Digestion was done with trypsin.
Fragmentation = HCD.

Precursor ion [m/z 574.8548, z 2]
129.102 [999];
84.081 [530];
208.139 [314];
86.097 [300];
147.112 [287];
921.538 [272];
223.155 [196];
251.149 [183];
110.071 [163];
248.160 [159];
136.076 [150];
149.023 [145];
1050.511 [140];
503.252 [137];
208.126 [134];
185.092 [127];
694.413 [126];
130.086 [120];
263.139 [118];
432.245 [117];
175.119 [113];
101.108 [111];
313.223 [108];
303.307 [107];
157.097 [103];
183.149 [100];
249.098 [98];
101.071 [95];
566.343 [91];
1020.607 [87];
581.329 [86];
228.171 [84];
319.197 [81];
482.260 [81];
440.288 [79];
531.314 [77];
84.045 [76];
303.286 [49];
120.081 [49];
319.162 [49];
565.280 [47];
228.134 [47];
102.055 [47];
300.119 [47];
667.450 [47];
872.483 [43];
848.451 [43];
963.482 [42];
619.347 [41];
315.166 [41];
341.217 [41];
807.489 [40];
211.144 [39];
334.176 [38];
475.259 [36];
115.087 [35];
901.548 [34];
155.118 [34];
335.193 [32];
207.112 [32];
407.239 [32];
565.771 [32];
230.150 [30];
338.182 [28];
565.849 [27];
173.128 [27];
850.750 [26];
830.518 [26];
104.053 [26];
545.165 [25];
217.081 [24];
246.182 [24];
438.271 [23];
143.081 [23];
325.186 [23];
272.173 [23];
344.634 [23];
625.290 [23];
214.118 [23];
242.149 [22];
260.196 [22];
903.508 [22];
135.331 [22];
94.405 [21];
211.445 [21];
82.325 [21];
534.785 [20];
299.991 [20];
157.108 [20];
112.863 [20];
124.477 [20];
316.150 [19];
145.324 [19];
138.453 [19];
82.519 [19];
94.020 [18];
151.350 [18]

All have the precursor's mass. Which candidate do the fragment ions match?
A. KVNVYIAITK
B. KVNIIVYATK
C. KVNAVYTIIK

Candidate B. Matching b and y ions: 7 for A, 13 for B and 7 for C.

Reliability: 0.99
Fragment assignments:
84.081 Imm-K-NH3
86.097 Imm-L/I
101.108 a1+
129.102 y1-H2O+
130.086 y1-NH3+
136.076 Imm-Y
147.112 y1+
211.144 b2-NH3+
228.171 b2+
230.150 y2-H2O+
248.160 y2+
319.197 y3+
325.186 b3-NH3+
334.176 internal-VYA
341.217 internal-NII
438.271 b4-NH3+
440.288 internal-VNII
482.260 y4+
565.849 parent-H2O++
566.343 parent-NH3++
581.329 y5+
667.450 b6+
694.413 y6+
807.489 y7+
830.518 b7+
901.548 b8+
921.538 y8+
1020.607 y9+